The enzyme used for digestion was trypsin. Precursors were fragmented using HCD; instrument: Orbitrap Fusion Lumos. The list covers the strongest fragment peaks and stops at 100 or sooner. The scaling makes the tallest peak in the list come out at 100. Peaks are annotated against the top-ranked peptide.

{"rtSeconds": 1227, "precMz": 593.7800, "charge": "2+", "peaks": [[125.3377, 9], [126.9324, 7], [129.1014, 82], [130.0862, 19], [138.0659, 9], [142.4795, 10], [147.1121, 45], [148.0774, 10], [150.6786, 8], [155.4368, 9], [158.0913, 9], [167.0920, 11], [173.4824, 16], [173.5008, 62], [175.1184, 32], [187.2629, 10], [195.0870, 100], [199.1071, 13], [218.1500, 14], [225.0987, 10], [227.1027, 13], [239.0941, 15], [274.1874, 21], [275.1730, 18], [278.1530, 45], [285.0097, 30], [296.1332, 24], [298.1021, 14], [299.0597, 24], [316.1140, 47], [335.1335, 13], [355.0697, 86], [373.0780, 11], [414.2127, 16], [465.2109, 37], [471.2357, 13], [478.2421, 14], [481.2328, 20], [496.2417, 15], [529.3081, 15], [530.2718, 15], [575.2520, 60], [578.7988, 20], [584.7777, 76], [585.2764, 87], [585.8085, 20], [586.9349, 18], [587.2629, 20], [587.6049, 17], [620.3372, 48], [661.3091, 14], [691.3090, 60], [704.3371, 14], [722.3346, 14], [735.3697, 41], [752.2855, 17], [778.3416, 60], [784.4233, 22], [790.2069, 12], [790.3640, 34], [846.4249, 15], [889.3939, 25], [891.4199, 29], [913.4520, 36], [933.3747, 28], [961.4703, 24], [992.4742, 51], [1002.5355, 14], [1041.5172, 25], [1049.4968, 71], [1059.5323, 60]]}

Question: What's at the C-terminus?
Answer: Lysine, i.e. K.

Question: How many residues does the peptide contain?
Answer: 11 residues.

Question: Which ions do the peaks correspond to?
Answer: y1 +K = 147.1121, y2 +A = 218.1500, y4 +SC[Carbamidomethyl] = 465.2109, y6 +PE = 691.3090, y7 +S = 778.3416, y8 +I = 891.4199, y9 +T = 992.4742, y10 +G = 1049.4968, b2 +HG = 195.0870, b3 +T = 296.1332, b5 +IS = 496.2417, b7 +PE = 722.3346, y1-H2O = 129.1014, y1-NH3 = 130.0862, b5-H2O = 478.2421, b7-H2O = 704.3371, a2 = 167.0920, parent-H2O^2 = 584.7777, parent-NH3^2 = 585.2764

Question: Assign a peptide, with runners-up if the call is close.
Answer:
1. HGTISPESC[Carbamidomethyl]AK	99%

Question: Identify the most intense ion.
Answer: That peak, m/z 195.0870, is b2: the first 2 residues (HG), charge 1+.

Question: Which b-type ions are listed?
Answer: b2, b3, b5 and b7.

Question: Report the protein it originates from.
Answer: C-type lectin domain family 2 member D (Clec2d, Q91V08), residues 31 to 41.

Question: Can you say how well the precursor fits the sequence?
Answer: The error is +0.5 ppm relative to the theoretical m/z of 593.7797.